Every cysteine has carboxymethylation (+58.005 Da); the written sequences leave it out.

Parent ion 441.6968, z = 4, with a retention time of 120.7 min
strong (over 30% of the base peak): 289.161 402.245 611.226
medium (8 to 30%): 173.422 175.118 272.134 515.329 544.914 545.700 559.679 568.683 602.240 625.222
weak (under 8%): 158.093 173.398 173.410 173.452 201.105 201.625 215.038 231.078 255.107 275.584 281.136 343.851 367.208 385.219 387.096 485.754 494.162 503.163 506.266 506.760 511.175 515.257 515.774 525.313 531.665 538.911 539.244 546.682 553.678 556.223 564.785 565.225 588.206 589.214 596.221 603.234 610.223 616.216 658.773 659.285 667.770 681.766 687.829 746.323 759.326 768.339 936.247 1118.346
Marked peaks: {"y1": 175.12, "y2": 289.16, "y3": 402.25, "y3++": 201.63, "y4": 515.33, "y11++": 687.83, "y12++": 768.34, "b7": 936.25, "y1-NH3": 158.09, "y2-NH3": 272.13, "y3-NH3": 385.22, "y12-H2O++": 759.33, "b9-H2O": 1118.35, "a2": 201.11}
Hits:
1. MPCTEDYLSLILNR + a calcium ion in place of two protons (+37.947 Da) (site open) (probable)
Measured neutral mass: 1762.758 Da

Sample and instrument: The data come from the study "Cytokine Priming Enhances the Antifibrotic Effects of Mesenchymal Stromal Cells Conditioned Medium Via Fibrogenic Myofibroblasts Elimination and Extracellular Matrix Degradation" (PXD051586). In terms of species, the sample is from Homo sapiens. The sample: strain: adipose-derived mesenchymal stromal cells; material: conditioned medium; treatment: none (resting); extract: proteins retained on 3 kDa filter. The proteins underwent trypsin digestion. Instrument of acquisition: Orbitrap Fusion.